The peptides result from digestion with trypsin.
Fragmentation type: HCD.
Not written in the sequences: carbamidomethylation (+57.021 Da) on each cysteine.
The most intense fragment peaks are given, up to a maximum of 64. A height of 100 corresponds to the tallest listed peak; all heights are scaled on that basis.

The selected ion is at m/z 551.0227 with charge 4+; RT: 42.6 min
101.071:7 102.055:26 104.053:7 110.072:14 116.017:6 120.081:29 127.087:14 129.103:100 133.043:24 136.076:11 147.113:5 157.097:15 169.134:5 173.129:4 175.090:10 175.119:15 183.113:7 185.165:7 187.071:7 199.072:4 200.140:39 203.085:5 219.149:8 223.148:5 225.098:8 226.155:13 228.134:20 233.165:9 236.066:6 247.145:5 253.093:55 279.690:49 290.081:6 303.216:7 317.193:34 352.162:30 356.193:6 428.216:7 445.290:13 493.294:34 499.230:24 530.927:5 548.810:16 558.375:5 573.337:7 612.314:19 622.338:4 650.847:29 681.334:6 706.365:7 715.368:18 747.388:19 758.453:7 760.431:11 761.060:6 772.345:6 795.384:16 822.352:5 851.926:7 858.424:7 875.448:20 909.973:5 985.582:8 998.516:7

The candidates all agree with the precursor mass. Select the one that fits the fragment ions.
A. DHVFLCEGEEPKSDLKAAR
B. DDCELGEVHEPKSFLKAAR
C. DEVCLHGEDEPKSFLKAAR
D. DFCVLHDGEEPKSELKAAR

DHVFLCEGEEPKSDLKAAR, labeled A. Ion types: b and y; matched: 20 for A, 7 for B, 7 for C and 9 for D.

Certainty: 0.99
Fragment assignments: y1 = 175.119 | y3 = 317.193 | y4 = 445.290 | y4²⁺ = 223.148 | y5 = 558.375 | y5²⁺ = 279.690 | y7 = 760.431 | y9 = 985.582 | y9²⁺ = 493.294 | y11²⁺ = 622.338 | y12²⁺ = 650.847 | y13²⁺ = 715.368 | y14²⁺ = 795.384 | y15²⁺ = 851.926 | b2 = 253.093 | b3 = 352.162 | b4 = 499.230 | b5 = 612.314 | b6 = 772.345 | b14²⁺ = 822.352 | y10-H2O²⁺ = 548.810 | y13-H2O²⁺ = 706.365 | a2 = 225.098 | EG internal = 187.071 | KA internal = 200.140 | VF-CO internal = 219.149 | PK internal = 226.155 | VF internal = 247.145 | CE internal = 290.081 | PKSD internal = 428.216 | imm(E) = 102.055 | imm(H) = 110.072 | imm(F) = 120.081 | imm(C(cam)) = 133.043